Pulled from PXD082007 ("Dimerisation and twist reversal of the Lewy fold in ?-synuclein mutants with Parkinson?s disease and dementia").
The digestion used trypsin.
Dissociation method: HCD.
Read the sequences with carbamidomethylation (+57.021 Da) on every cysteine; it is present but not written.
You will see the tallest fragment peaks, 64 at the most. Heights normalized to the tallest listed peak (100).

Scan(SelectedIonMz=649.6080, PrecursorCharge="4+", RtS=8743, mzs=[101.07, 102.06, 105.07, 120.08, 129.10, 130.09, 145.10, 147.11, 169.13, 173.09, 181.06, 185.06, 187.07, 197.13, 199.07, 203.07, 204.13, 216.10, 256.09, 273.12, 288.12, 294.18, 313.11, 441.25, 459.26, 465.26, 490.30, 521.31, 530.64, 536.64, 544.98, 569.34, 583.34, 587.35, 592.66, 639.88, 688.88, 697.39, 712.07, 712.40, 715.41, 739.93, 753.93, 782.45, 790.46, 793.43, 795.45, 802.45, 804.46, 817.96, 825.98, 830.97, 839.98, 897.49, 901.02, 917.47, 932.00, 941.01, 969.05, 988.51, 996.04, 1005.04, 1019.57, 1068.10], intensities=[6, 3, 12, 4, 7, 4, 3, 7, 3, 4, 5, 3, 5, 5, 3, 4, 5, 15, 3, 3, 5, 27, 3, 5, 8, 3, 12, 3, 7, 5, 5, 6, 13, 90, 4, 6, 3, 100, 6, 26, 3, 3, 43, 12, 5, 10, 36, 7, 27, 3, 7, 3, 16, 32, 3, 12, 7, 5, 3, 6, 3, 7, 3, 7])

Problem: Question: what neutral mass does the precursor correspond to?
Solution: 2594.403 Da, where the mass equals 4 times (m/z − 1.00728).

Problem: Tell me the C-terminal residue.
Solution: Lysine, K.

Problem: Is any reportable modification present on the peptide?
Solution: No, nothing to report.

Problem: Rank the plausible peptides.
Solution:
  VPRVSLERLDLDLTADSQPPVFK (prob. 0.99)

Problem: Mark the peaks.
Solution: 147.11 [y1]; 294.18 [y2]; 490.30 [y4]; 587.35 [y5]; 715.41 [y6]; 802.45 [y7]; 917.47 [y8]; 988.51 [y9]; 197.13 [b2]; 583.34 [b10²⁺]; 639.88 [b11²⁺]; 697.39 [b12²⁺]; 465.26 [b12³⁺]; 753.93 [b13²⁺]; 804.46 [b14²⁺]; 536.64 [b14³⁺]; 839.98 [b15²⁺]; 897.49 [b16²⁺]; 941.01 [b17²⁺]; 1005.04 [b18²⁺]; 129.10 [y1-H2O]; 130.09 [y1-NH3]; 688.88 [b12-NH3²⁺]; 795.45 [b14-H2O²⁺]; 830.97 [b15-H2O²⁺]; 932.00 [b17-H2O²⁺]; 996.04 [b18-H2O²⁺]; 169.13 [a2]; 145.10 [int TA-CO]; 173.09 [int TA]; 185.06 [int DS-H2O]; 187.07 [int AD]; 203.07 [int DS]; 216.10 [int SQ]; 288.12 [int TAD]; 441.25 [int PPVF]; 101.07 [imm(Q)]; 102.06 [imm(E)]; 120.08 [imm(F)]

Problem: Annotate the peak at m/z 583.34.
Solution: m/z 583.34: b10²⁺, the first 10 residues (VPRVSLERLD), charge 2+.

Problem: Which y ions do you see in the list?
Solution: y1, y2, y4, y5, y6, y7, y8 and y9.